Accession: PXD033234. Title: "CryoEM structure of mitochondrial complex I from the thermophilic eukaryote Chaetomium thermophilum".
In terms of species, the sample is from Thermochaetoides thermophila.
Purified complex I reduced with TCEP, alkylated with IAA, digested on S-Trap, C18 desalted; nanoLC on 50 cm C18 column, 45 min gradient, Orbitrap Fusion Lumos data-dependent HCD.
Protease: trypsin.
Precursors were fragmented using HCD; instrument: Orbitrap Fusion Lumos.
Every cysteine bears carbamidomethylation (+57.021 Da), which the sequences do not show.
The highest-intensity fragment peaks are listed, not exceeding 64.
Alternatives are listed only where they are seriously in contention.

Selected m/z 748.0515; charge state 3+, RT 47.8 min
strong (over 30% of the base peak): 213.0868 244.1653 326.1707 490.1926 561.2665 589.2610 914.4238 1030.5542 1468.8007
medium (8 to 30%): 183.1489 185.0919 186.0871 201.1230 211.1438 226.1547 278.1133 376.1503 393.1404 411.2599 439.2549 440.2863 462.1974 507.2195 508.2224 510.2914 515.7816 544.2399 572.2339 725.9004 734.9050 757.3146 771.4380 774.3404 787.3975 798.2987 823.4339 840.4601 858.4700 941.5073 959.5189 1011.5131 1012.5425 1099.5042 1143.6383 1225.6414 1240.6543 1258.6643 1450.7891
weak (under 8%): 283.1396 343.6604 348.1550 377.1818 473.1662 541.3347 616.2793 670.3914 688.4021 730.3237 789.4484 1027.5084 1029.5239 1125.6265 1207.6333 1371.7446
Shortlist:
* NAPDYNVPIDIATS(-18.01)TFTPVPK, probability 0.60
* NAPDYNVPIDIATST(-18.01)FTPVPK, probability 0.30
Localization is not certain.
Protein match: NADH dehydrogenase [ubiquinone] iron-sulfur protein 4, mitochondrial (CTHT_0039340, G0S3Y7)
Observed mass: 2241.133 Da
Peak annotations under the best match: 244.1653 y2, 440.2863 y4, 541.3347 y5, 688.4021 y6, 789.4484 y7, 858.4700 y8, 959.5189 y9, 1030.5542 y10, 515.7816 y10(2+), 1143.6383 y11, 1258.6643 y12, 1371.7446 y13, 1468.8007 y14, 734.9050 y14(2+), 186.0871 b2, 283.1396 b3, 774.3404 b7, 1099.5042 b10, 226.1547 y2-H2O, 670.3914 y6-H2O, 771.4380 y7-H2O, 840.4601 y8-H2O, 941.5073 y9-H2O, 1012.5425 y10-H2O, 1125.6265 y11-H2O, 1240.6543 y12-H2O, 1450.7891 y14-H2O, 725.9004 y14-H2O(2+), 757.3146 b7-NH3, 183.1489 int. PI-CO, 185.0919 int. PD-CO, 211.1438 int. PI, 213.0868 int. PD, 278.1133 int. YN, 326.1707 int. PID, 376.1503 int. PDY, 377.1818 int. YNV, 393.1404 int. DYN, 439.2549 int. PIDI, 490.1926 int. PDYN, 510.2914 int. PIDIA, 589.2610 int. PDYNV